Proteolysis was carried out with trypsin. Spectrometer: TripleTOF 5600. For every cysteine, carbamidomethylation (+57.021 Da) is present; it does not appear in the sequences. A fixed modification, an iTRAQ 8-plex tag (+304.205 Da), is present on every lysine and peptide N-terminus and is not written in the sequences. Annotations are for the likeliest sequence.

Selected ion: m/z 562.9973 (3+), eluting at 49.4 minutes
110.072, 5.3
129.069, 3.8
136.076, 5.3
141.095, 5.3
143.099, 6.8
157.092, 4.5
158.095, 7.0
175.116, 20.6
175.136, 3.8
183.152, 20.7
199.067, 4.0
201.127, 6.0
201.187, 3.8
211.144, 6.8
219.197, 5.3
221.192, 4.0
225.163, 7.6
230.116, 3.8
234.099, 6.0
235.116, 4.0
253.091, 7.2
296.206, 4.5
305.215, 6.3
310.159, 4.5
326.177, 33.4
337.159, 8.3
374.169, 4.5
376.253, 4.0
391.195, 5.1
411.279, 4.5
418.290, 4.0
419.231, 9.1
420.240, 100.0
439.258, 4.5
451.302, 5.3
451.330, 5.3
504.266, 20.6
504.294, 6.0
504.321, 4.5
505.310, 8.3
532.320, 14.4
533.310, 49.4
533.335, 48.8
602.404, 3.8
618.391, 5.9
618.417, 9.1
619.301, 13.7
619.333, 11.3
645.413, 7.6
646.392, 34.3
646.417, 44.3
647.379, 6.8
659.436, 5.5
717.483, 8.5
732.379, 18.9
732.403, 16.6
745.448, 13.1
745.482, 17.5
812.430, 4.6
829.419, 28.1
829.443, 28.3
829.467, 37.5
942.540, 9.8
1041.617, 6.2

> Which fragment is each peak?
{"175.116": "y(1)", "391.195": "y(3)", "619.301": "y(5)", "310.159": "y(5)++", "732.379": "y(6)", "829.443": "y(7)", "942.540": "y(8)", "420.240": "b(1)", "646.417": "b(3)", "745.482": "b(4)", "158.095": "y(1)-NH3", "374.169": "y(3)-NH3", "812.430": "y(7)-NH3", "618.417": "a(3)", "717.483": "a(4)", "439.258": "internal-LPLD", "305.215": "tag ion"}

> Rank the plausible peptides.
DILVLPLDLTDR (99%)

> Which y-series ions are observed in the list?
y1, y3, y5, y6, y7 and y8.